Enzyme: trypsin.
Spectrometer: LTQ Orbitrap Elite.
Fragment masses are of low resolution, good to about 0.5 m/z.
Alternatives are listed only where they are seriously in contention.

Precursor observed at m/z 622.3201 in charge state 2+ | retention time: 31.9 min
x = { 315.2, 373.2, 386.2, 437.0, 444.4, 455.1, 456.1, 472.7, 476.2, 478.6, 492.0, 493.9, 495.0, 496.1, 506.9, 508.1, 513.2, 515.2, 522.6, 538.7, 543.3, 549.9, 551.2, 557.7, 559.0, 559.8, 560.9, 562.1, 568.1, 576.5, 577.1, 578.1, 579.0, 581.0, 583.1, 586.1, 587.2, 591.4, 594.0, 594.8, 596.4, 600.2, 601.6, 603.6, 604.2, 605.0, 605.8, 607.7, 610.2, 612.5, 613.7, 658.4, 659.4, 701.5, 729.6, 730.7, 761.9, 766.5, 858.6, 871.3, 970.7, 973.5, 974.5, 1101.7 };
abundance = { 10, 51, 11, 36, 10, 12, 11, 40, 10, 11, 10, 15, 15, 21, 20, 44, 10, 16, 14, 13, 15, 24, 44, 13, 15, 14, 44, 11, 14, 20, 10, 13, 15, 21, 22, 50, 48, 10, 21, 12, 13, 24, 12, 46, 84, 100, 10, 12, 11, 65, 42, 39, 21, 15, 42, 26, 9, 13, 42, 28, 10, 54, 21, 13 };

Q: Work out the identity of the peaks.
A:
ion	m/z
y3 +VVR	373.2
y5 +AV	543.3
y6 +D	658.4
y7 +A	729.6
y8 +E	858.6
y9 +D	973.5
y11 +GA	1101.7
y11 2+	551.2
b5	386.2
b6 +E	515.2
b7 +A	586.1
b10 +DAV	871.3
b7-H2O	568.1
y6 iso1	659.4
y7 iso1	730.7
y9 iso1	974.5

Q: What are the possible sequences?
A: AAGADEADAVVVR [confident]

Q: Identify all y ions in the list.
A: y3, y5, y6, y7, y8, y9 and y11.